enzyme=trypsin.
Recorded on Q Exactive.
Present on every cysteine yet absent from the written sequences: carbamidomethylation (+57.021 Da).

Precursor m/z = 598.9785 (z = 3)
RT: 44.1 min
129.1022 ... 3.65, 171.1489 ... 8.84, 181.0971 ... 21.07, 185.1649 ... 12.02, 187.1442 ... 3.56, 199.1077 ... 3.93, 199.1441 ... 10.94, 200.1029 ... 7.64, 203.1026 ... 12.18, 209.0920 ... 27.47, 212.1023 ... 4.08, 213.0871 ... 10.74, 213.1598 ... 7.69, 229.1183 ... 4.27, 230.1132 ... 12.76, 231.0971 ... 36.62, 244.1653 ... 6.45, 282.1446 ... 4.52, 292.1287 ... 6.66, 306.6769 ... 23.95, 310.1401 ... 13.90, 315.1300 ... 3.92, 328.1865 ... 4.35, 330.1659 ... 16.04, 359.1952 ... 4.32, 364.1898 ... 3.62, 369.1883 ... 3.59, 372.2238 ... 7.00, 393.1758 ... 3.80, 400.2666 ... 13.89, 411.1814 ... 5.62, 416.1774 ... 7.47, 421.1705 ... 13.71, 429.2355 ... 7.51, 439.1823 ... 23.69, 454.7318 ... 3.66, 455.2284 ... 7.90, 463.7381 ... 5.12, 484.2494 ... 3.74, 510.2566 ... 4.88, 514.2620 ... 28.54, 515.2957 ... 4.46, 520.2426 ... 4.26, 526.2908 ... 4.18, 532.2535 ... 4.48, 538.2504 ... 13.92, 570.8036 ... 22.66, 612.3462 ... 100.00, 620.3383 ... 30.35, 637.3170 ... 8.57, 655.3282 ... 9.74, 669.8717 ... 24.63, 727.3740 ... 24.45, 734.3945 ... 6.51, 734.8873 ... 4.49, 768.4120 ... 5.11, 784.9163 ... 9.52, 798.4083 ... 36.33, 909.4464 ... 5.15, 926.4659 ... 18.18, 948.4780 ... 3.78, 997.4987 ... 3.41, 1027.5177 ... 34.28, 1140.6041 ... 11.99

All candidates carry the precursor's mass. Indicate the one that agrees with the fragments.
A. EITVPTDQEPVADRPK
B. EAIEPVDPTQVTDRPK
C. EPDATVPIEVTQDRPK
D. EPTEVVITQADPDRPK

(D)
Count of matched b and y ions: 3 for A, 3 for B, 4 for C and 20 for D.

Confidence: 0.99
Peak annotations: 129.1022 y1-H2O | 171.1489 internal VV-CO | 185.1649 internal VI-CO | 199.1077 a2 | 199.1441 internal VV | 200.1029 internal QA | 203.1026 internal TE-CO | 209.0920 b2-H2O | 212.1023 internal TQ-H2O | 213.0871 internal DP | 213.1598 internal VI | 229.1183 internal EV | 230.1132 internal TQ | 231.0971 internal TE | 244.1653 y2 | 306.6769 y5++ | 310.1401 b3-H2O | 315.1300 internal QAD | 328.1865 internal EVV | 330.1659 internal TEV | 364.1898 y6++ | 369.1883 internal PDR | 400.2666 y3 | 416.1774 internal TQAD | 429.2355 internal TEVV | 439.1823 b4-H2O | 454.7318 y8-H2O++ | 455.2284 y8-NH3++ | 463.7381 y8++ | 514.2620 y9++ | 515.2957 y4 | 526.2908 internal PTEVV | 538.2504 b5-H2O | 570.8036 y10++ | 612.3462 y5 | 620.3383 y11++ | 637.3170 b6-H2O | 655.3282 b6 | 669.8717 y12++ | 727.3740 y6 | 734.3945 y13++ | 768.4120 b7 | 784.9163 y14++ | 798.4083 y7 | 909.4464 y8-NH3 | 926.4659 y8 | 1027.5177 y9 | 1140.6041 y10